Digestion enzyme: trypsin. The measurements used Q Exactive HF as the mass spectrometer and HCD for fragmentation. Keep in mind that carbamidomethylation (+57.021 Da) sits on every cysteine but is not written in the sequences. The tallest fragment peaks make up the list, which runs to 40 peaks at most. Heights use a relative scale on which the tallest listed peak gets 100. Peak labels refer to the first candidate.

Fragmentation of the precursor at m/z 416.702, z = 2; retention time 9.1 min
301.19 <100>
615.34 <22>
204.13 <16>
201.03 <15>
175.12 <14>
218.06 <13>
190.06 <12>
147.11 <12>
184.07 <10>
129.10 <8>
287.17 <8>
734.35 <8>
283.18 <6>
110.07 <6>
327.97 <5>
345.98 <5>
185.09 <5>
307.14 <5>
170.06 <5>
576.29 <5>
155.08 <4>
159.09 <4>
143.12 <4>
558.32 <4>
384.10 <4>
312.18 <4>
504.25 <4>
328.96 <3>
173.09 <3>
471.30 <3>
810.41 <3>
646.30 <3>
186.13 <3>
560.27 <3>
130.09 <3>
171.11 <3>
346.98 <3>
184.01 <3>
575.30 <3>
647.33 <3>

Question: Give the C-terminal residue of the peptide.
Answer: Residue: lysine (K).

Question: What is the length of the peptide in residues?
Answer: Number of residues: 9.

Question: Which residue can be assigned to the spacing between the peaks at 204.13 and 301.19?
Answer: gap=97.06; residue=proline (P); residue mass=97.05

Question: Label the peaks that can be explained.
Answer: [(147.11, "y1"), (204.13, "y2"), (301.19, "y3"), (558.32, "y6"), (615.34, "y7"), (218.06, "b2"), (129.10, "y1-H2O"), (130.09, "y1-NH3"), (186.13, "y2-H2O"), (283.18, "y3-H2O"), (190.06, "a2"), (143.12, "GI-CO internal"), (155.08, "PG internal"), (171.11, "GI internal")]

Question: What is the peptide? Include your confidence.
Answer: GCGSGIPGK [0.99]

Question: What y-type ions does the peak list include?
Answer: y1, y2, y3, y6 and y7.

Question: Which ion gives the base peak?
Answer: m/z 301.19: y3, the last 3 residues (PGK), charge 1+.